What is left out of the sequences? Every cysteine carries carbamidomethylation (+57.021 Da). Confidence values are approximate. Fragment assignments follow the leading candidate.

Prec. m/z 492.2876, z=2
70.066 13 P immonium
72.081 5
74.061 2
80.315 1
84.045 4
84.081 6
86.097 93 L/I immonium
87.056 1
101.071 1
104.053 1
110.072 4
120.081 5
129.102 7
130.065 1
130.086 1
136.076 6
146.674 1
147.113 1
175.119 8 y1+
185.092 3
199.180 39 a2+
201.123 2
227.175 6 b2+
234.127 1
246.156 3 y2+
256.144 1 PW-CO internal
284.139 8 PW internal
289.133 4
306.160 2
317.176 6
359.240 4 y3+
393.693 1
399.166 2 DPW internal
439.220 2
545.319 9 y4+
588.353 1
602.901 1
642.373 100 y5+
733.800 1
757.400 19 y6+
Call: LIDPWIAR
Posterior probability: 99%
Modifications: none
Chemical formula: C47H74N12O11
Theoretical neutral mass: 982.5600 Da
Error: +0.7 ppm
Share of listed intensity explained: 81%
Bonds covered: 6 of 7
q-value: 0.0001
Source protein: Tegument antigen (A12, P14202)
Precursor neutral mass: 982.561 Da
Order taken from the database: none

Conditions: Material from Schistosoma mansoni was analysed. Sample details: material: esophageal fragment; time: adult, 45 days after mouse infection. Digestion was done with trypsin.